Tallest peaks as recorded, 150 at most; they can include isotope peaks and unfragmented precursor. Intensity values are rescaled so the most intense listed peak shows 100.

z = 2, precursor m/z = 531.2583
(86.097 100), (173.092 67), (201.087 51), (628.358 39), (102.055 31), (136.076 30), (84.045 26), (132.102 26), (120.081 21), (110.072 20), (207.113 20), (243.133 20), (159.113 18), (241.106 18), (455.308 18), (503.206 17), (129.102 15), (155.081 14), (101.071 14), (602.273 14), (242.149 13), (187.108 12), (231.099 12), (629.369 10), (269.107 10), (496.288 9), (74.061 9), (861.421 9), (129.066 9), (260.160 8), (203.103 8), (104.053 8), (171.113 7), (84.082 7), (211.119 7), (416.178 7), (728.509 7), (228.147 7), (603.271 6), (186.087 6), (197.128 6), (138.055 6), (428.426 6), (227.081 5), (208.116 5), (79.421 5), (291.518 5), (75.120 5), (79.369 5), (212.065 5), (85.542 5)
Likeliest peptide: AESFMHVQL
Posterior probability: 0.98
Formula: C47H72N12O14S | Precursor mass error: +0.8 ppm | Intensity explained: 57% | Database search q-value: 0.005 | Protein: Procollagen galactosyltransferase 1 (COLGALT1, Q8NBJ5) | Protein's organism: Homo sapiens | Measured neutral mass: 1060.502 Da | Residues the ladder does not order: A1-E2, S3-M5, H6-V7
Ions assigned: imm(L/I) 86.097, a2 173.092, b2 201.087, imm(E) 102.055, imm(E-H2O) 84.045, y1 132.102, imm(F) 120.081, imm(H) 110.072, y2-NH3 243.133, internal SFMH 503.206, imm(Q) 101.071, y2-H2O 242.149, internal MH 269.107, y4 496.288, y7 861.421, y2 260.160, imm(M) 104.053, internal FMH 416.178

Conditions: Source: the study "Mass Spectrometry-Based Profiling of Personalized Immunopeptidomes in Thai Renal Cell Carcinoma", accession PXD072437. The sample originates from Homo sapiens. Sample conditions: material: kidney tumour tissue; clinical group: renal cell carcinoma; extract: HLA class I immunopeptides (W6/32 immunoprecipitation); fraction: 6. The peptides under study were measured in the absence of a protease digestion step. Recorded on Q Exactive HF.